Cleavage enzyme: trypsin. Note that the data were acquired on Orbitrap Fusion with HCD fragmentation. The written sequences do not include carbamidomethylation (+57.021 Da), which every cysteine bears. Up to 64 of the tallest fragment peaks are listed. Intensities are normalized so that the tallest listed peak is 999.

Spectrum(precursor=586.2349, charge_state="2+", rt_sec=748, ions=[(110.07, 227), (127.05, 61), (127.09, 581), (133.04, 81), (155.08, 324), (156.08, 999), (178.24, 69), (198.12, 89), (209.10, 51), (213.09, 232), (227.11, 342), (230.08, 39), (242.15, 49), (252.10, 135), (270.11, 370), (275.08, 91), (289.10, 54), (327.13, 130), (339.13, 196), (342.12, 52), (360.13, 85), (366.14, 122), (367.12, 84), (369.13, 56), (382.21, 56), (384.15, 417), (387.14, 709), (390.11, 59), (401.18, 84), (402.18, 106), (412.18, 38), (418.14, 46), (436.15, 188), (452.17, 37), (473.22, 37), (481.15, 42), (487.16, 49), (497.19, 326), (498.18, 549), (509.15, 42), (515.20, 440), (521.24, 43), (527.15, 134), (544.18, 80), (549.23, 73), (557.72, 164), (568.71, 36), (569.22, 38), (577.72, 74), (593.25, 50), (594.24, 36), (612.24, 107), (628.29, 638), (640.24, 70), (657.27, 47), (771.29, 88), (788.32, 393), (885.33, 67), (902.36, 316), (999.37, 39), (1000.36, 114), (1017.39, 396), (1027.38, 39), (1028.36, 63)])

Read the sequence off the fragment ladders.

At charge 2+, a precursor m/z of 586.2349 gives a neutral mass of 1170.455 Da.

Starting from water plus a proton (19.018), the y series reads from the C-terminus:
y1 156.08: +137.06 = H
y2 227.11: +71.03 = A
y3 387.14: +160.03 = C(+57.02)
y4 515.20: +128.06 = Q
y5 628.29: +113.09 = L/I
y6 788.32: +160.03 = C(+57.02)
y7 902.36: +114.04 = N
y8 1017.39: +115.03 = D
Last y -> MH+ (whole peptide): 154.07 = possibly G + P

From a start of one proton (1.007), the b ions read from the N-terminal end:
b2 155.08: +154.07 = possibly G + P
b3 270.11: +115.03 = D
b4 384.15: +114.04 = N
b5 544.18: +160.03 = C(+57.02)
b6 657.27: +113.09 = L/I

Sequence with mass gaps: (154.07 Da)DNCLQCAH. L is written for L/I.

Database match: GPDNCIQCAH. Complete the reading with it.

Gap 154.07 -> GP (154.074)
Calculated mass 1170.455 Da; observed 1170.455 Da.

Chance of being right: 99%
Assignments: 110.07 H immonium, 127.09 a2, 133.04 C(cam) immonium, 155.08 b2, 156.08 y1, 209.10 y2-H2O, 213.09 internal PD, 227.11 y2, 230.08 internal DN, 242.15 internal IQ, 252.10 b3-H2O, 270.11 b3, 275.08 internal NC, 289.10 internal QC, 327.13 internal PDN, 360.13 internal QCA, 366.14 b4-H2O, 367.12 b4-NH3, 369.13 y3-H2O, 384.15 b4, 387.14 y3, 390.11 internal DNC, 402.18 internal CIQ, 473.22 internal IQCA, 487.16 internal PDNC, 497.19 y4-H2O, 498.18 y4-NH3, 515.20 y4, 527.15 b5-NH3, 544.18 b5, 557.72 y9 2+, 577.72 p-NH3 2+, 628.29 y5, 640.24 b6-NH3, 657.27 b6, 771.29 y6-NH3, 788.32 y6, 885.33 y7-NH3, 902.36 y7, 999.37 b9-NH3, 1000.36 y8-NH3, 1017.39 y8